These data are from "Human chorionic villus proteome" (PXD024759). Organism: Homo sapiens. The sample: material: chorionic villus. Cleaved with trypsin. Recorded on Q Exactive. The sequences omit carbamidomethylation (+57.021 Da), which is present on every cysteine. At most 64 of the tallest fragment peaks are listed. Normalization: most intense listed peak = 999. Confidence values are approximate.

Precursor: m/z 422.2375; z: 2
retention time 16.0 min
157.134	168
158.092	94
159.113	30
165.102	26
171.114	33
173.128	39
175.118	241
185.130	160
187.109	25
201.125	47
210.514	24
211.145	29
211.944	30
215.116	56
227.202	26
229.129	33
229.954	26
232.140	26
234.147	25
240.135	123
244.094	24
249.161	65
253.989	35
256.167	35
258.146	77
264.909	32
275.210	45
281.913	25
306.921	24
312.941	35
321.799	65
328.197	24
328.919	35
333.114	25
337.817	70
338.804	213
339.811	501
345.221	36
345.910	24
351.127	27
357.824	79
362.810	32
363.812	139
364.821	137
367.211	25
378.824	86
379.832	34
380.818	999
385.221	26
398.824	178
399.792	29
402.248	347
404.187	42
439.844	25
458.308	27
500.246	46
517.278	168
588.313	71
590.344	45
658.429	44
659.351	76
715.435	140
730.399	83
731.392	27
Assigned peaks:
175.12 y1 +R
232.14 y2 +G
345.22 y3 +I
402.25 y4 +G
517.28 y5 +N(+0.98)
588.31 y6 +A
659.35 y7 +A
730.40 y8 +A
185.13 b2 +IA
256.17 b3 +A
158.09 y1-NH3
215.12 y2-NH3
328.20 y3-NH3
385.22 y4-NH3
500.25 y5-NH3
157.13 a2
244.09 int(AN(+0.98)G)
Sequence: IAAAN(+0.98)GIGR, probability 99%
Chemical formula: C35H62N12O12
Theoretical neutral mass: 842.4610 Da
Bond coverage: 8 of 8
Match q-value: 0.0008
From protein: Phosphoglucomutase-1 (PGM1, P36871)
Residues: 77-85
Taxon: Homo sapiens
Measured neutral mass: 842.460 Da
Residues whose order the peaks leave open: none